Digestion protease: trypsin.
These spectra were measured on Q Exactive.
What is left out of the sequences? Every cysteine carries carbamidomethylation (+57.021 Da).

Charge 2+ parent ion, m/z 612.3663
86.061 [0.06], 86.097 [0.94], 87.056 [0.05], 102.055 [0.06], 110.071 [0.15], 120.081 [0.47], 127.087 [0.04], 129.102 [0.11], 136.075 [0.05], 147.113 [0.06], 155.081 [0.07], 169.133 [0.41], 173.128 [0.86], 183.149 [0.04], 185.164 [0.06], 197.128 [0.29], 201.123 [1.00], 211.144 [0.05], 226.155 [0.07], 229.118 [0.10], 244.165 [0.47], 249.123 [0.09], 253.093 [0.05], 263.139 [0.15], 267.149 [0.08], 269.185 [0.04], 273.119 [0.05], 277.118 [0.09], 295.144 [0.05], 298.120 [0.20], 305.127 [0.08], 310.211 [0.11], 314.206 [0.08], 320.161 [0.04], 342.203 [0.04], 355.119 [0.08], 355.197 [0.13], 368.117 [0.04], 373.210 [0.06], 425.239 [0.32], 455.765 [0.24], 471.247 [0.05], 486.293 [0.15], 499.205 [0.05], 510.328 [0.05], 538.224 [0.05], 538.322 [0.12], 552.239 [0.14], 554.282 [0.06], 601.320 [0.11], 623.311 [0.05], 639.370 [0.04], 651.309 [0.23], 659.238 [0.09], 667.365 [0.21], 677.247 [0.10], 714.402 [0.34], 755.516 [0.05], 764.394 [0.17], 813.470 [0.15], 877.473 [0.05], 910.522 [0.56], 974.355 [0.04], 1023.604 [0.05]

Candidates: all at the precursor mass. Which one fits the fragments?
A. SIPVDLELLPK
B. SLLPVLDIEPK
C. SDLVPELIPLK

Candidate B.

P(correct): 0.99
Fragment assignments: 201.123 b2, 86.097 immonium L/I, 173.128 a2, 910.522 y8, 244.165 y2, 169.133 PV-CO internal, 714.402 y6, 425.239 PVLD internal, 197.128 PV internal, 455.765 y8²⁺, 667.365 PVLDIE internal, 486.293 y4, 813.470 y7, 355.197 y3-H2O, 538.322 PVLDI internal, 310.211 LPV internal, 129.102 y1-H2O, 601.320 y5, 229.118 LD internal, 314.206 b3, 226.155 y2-H2O, 373.210 y3, 147.113 y1, 102.055 immonium E, 510.328 b5, 471.247 LDIE internal, 1023.604 y9, 211.144 LP internal, 183.149 LP-CO internal, 342.203 LDI internal